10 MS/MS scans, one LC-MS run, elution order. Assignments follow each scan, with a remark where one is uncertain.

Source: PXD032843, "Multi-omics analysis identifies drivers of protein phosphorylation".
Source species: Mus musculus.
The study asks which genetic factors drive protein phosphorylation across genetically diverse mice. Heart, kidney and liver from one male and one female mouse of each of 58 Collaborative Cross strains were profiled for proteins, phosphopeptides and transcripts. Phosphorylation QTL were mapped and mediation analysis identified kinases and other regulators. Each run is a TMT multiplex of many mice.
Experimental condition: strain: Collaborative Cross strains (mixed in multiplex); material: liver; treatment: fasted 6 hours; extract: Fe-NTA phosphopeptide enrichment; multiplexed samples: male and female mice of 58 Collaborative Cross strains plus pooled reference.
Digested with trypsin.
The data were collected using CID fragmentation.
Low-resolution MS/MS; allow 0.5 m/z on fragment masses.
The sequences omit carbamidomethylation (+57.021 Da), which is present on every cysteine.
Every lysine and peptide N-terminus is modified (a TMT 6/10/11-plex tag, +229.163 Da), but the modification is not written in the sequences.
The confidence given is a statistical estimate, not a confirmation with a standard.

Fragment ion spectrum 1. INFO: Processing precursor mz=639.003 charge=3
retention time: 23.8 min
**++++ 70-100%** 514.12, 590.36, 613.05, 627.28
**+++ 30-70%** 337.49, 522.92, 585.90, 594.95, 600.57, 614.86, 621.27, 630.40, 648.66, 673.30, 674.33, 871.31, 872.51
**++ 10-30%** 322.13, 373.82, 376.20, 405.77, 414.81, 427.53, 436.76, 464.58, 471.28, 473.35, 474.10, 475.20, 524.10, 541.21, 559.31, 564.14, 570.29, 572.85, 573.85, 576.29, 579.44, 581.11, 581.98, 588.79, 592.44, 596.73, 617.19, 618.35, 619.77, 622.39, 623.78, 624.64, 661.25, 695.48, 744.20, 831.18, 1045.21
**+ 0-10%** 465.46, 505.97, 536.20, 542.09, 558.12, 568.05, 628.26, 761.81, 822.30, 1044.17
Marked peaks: 376.20 y1; 475.20 y2; 576.29 y3; 673.30 y4; 871.31 y6; 414.81 b5++; 522.92 b7++; 322.13 b4-H3PO4++; 572.85 b9-H3PO4++; 621.27 b10-H3PO4++
Suggested sequence: RS[Phospho]STSSEPTPTVK (prob. 0.25) / RSS[Phospho]TSSEPTPTVK (prob. 0.25) / RSSTS[Phospho]SEPTPTVK (prob. 0.20) / RSST[Phospho]SSEPTPTVK (prob. 0.15)

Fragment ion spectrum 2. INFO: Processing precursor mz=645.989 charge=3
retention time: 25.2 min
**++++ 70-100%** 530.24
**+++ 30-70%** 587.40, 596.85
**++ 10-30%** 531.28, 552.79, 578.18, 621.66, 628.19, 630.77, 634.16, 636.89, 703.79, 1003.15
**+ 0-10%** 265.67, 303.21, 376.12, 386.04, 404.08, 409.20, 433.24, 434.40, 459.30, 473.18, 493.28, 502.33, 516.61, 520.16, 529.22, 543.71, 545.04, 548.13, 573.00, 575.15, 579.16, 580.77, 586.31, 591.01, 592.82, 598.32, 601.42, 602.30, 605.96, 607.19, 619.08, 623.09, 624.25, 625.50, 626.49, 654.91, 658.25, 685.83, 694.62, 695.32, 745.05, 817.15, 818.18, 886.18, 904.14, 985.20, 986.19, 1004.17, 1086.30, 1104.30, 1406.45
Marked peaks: 376.12 y1; 433.24 y2; 530.24 y3; 265.67 y3++; 658.25 y4; 745.05 y12++; 817.15 b5; 904.14 b6; 1003.15 b7; 502.33 b7++; 1104.30 b8; 552.79 b8++; 1406.45 b11; 886.18 b6-H2O; 985.20 b7-H2O; 493.28 b7-H2O++; 543.71 b8-H2O++; 630.77 b10-H2O++; 587.40 b9-H2O++ or a3; 703.79 b11++ or b12-H3PO4++; 434.40 y2 13C; 531.28 y3 13C; 818.18 b5 13C; 986.19 b7-H2O 13C; 1004.17 b7 13C
Suggested sequence: AM[Oxidation]S[Phospho]TTSVTSSQPGK (prob. 0.60) / AM[Oxidation]ST[Phospho]TSVTSSQPGK (prob. 0.20) / AM[Oxidation]STT[Phospho]SVTSSQPGK (prob. 0.15)

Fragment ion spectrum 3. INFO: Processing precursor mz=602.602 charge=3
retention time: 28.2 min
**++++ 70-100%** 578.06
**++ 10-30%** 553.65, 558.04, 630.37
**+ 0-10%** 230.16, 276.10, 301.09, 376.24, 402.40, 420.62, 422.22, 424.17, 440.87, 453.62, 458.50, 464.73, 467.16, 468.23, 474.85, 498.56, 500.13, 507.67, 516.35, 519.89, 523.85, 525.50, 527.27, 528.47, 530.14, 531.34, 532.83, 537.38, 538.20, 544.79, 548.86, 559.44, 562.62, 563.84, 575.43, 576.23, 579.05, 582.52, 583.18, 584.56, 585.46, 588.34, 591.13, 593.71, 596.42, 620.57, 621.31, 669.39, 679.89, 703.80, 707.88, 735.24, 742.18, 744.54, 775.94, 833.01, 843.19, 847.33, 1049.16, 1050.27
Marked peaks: 276.10 y2; 575.43 y5; 742.18 y6; 422.22 y7++; 402.40 b2; 532.83 b8++
Suggested sequence: TAPSS[Phospho]PLTS[Phospho]PSDTR (prob. 0.60) / TAPS[Phospho]SPLTS[Phospho]PSDTR (prob. 0.15)

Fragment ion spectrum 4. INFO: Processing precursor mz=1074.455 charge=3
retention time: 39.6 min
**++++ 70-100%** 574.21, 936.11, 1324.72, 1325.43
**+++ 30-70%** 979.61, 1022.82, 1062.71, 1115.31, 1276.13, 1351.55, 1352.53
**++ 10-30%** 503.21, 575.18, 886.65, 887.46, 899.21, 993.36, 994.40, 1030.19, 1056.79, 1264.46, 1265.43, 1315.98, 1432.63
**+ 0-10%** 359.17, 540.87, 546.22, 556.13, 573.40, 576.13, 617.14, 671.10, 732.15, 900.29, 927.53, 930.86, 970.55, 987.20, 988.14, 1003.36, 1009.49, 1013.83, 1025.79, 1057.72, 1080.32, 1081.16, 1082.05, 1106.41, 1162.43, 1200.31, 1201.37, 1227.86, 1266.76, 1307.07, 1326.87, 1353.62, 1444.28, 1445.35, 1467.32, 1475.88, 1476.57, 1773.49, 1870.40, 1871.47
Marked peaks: 359.17 y3; 617.14 y5; 732.15 y6; 899.21 y7; 1200.31 y9; 1444.28 y11; 1773.49 y15; 887.46 y15++; 936.11 y16++; 979.61 y17++; 1022.82 y18++; 1115.31 y20++; 1227.86 y22++; 1276.13 y23++; 1324.72 y24++; 503.21 b3; 574.21 b4; 671.10 b5; 993.36 b8; 1080.32 b9; 1264.46 b11; 1351.55 b12; 1162.43 b21++; 987.20 y8-H3PO4; 886.65 y16-H3PO4++; 1013.83 y18-H2O++; 556.13 b4-H2O; 546.22 a4; 1315.98 y24-NH3++ or y24-H2O++; 575.18 b4 13C; 900.29 y7 13C; 988.14 y8-H3PO4 13C; 994.40 b8 13C; 1081.16 b9 13C; 1201.37 y9 13C; 1352.53 b12 13C
Suggested sequence: DGTAPPPQSPSSPGSGQDEDWS[Phospho]DEESPR (prob. 0.90) / DGTAPPPQSPSSPGSGQDEDWSDEES[Phospho]PR (prob. 0.10)

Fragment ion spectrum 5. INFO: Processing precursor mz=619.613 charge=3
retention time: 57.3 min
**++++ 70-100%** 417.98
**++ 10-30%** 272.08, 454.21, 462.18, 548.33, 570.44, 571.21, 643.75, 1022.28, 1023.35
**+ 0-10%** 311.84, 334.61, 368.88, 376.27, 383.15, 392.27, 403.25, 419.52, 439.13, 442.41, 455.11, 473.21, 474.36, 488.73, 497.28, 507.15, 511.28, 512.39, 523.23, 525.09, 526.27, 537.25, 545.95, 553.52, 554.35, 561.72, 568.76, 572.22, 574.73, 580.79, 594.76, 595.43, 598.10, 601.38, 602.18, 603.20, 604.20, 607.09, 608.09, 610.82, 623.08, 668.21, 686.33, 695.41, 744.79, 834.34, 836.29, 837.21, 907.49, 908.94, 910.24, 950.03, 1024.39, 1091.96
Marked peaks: 272.08 y2; 439.13 y3; 623.08 y5; 950.03 y7; 643.75 y11++; 571.21 b3; 668.21 b4; 836.29 b6; 907.49 b7; 454.21 b7++; 525.09 y5-H3PO4; 462.18 y8-H3PO4++; 488.73 b8-H3PO4++; 568.76 b9-H3PO4++; 572.22 b3 13C; 837.21 b6 13C
Suggested sequence: VIEPPAAS[Phospho]CPSS[Phospho]PR (prob. 0.95) / VIEPPAAS[Phospho]CPS[Phospho]SPR (prob. 0.05)

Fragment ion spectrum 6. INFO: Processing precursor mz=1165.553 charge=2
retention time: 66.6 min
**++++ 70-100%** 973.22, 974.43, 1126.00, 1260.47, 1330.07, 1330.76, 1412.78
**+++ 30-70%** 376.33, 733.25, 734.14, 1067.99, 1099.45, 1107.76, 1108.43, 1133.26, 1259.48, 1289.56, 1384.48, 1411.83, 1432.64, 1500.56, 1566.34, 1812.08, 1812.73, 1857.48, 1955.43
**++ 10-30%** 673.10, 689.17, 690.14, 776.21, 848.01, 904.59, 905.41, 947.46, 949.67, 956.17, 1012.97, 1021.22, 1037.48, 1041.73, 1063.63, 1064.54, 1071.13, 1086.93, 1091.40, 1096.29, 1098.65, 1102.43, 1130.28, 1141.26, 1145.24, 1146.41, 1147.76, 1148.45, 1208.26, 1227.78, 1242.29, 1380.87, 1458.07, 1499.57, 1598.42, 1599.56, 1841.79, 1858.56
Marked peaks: 376.33 y1; 733.25 y4; 947.46 y6; 1259.48 y9; 1841.79 y14; 689.17 b4; 776.21 b5; 1071.13 b7; 973.22 b7-H3PO4; 1384.48 b11-H3PO4; 1499.57 b12-H3PO4
Suggested sequence: MQAESQS[Phospho]PTNVDLEDK (prob. 0.95)

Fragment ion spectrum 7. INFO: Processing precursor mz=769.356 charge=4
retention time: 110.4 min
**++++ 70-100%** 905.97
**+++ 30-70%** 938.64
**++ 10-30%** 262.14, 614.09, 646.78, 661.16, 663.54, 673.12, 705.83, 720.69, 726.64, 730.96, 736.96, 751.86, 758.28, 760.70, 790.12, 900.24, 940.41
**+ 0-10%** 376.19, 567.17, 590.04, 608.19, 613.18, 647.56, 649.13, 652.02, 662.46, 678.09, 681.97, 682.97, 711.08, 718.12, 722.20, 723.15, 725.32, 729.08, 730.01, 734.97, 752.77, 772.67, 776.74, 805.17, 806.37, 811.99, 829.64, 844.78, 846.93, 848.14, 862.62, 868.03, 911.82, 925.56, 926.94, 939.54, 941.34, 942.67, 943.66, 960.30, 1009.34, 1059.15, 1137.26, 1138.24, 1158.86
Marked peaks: 262.14 y2; 661.16 y5; 960.30 y8; 646.78 y15+++; 649.13 b3; 720.69 b9++; 705.83 b14+++; 900.24 b19+++; 938.64 b20+++; 758.28 y6-H2O; 846.93 y14-H3PO4++; 811.99 b11-H3PO4++; 940.41 b13-H3PO4++; 673.12 b14-H3PO4+++; 905.97 b20-H3PO4+++; 614.09 y15-H3PO4+++ or y10++
Suggested sequence: YQQPFEDFRIS[Phospho]QEHLADHFDSR (prob. 0.98)

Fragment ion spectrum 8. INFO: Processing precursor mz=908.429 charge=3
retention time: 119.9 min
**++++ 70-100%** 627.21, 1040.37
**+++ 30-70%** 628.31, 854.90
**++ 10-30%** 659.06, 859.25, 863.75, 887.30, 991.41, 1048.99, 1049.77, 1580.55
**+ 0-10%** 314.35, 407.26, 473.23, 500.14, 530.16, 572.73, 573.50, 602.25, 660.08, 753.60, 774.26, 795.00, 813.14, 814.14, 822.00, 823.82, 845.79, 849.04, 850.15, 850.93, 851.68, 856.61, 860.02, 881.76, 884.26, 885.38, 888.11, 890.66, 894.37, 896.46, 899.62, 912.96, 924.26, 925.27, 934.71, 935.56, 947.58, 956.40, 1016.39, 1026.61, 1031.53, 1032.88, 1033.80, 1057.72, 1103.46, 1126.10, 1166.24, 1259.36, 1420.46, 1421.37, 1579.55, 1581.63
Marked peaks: 627.21 y4; 314.35 y4++; 407.26 y5++; 572.73 y8++; 851.68 y13++; 1032.88 y16++; 1579.55 b12; 924.26 b7-H3PO4; 863.75 b14-H3PO4++; 1040.37 b16-H2O++; 473.23 y2 or b2; 659.06 b4 or b10-H2O++
Suggested sequence: DQGEPVS[Phospho]PSEDEPFSWPGPK (prob. 0.80) / DQGEPVSPS[Phospho]EDEPFSWPGPK (prob. 0.10)

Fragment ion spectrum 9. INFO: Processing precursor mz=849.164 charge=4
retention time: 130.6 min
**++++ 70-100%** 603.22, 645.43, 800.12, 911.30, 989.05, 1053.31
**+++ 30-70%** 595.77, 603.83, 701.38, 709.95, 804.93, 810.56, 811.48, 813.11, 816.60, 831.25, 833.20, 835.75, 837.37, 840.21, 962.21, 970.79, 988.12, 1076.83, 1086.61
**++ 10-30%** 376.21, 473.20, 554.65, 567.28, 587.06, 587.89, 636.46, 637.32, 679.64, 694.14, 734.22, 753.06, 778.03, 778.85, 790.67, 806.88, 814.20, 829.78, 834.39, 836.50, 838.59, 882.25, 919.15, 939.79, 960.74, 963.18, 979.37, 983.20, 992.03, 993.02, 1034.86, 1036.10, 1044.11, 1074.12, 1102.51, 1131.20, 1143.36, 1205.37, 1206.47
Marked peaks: 1053.31 y20++; 1102.51 y21++; 1131.20 y22++; 734.22 b5; 992.03 b18-H2O++; 939.79 y19-H3PO4++ or y18++
Suggested sequence: DTSSNDINGGVEPTPSTVSTPS[Phospho]PSADLLGLR (prob. 0.55) / DTSSNDINGGVEPTPSTVSTPSPS[Phospho]ADLLGLR (prob. 0.25)

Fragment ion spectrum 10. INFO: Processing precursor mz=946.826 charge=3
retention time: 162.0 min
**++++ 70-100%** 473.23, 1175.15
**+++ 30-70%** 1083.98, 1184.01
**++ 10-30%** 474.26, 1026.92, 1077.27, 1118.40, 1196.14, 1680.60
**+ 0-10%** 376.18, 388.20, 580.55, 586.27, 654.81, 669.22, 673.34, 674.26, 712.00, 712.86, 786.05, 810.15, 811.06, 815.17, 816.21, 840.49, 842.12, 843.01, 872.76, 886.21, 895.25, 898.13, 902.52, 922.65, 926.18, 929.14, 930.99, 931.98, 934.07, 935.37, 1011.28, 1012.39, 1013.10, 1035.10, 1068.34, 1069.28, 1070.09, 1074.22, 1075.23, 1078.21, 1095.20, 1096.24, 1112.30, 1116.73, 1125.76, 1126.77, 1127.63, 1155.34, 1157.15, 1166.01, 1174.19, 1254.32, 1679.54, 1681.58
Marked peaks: 376.18 y1; 473.23 y2; 586.27 y3; 673.34 y4; 388.20 b2; 810.15 b6; 1095.20 b9; 1679.54 b15; 1026.92 b18++; 1083.98 b19++; 1184.01 b21++; 1077.27 b9-H2O; 815.17 y13-H2O++ or y13-NH3++; 1118.40 b20-H2O++ or b20-NH3++; 474.26 y2 13C; 674.26 y4 13C; 1096.24 b9 13C
Suggested sequence: SAPSS[Phospho]APSTPLSTDAPEFLSIPK (prob. 0.45) / SAPS[Phospho]SAPSTPLSTDAPEFLSIPK (prob. 0.40) / SAPSSAPST[Phospho]PLSTDAPEFLSIPK (prob. 0.05)